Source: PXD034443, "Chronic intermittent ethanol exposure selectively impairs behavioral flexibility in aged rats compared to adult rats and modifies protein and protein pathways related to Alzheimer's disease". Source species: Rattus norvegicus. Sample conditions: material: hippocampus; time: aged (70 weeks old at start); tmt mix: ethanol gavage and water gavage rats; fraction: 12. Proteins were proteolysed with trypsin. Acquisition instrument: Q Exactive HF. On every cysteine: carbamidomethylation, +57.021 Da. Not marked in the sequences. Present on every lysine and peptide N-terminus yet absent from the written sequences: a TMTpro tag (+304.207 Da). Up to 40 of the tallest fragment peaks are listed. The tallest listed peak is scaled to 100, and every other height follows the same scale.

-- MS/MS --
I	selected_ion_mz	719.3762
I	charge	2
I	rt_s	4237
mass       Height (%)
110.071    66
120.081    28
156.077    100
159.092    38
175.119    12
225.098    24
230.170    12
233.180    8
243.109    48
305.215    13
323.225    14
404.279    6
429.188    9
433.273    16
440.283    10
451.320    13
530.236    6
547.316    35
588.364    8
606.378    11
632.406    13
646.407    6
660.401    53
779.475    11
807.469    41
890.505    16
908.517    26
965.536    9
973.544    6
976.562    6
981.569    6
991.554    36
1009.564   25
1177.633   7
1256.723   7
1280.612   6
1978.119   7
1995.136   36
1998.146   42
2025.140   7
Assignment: QNLFTTWSH
P(correct): 0.99
Alternatives: none in contention
Modifications: only the fixed ones | Calculated mass: 1436.7373 Da | Backbone bonds with an ion: 8 of 8 | Measured neutral mass: 1436.738 Da | Specificity: one end was not made by the enzyme | Residues the ladder does not order: none
Assigned peaks:
mz,ion
156.077,y1
243.109,y2
429.188,y3
530.236,y4
433.273,b1
547.316,b2
660.401,b3
807.469,b4
908.517,b5
1009.564,b6
225.098,y2-18
890.505,b5-18
991.554,b6-18
1177.633,b7-18
632.406,a3
779.475,a4
981.569,a6
110.071,immonium H
120.081,immonium F
159.092,immonium W
305.215,cleaved tag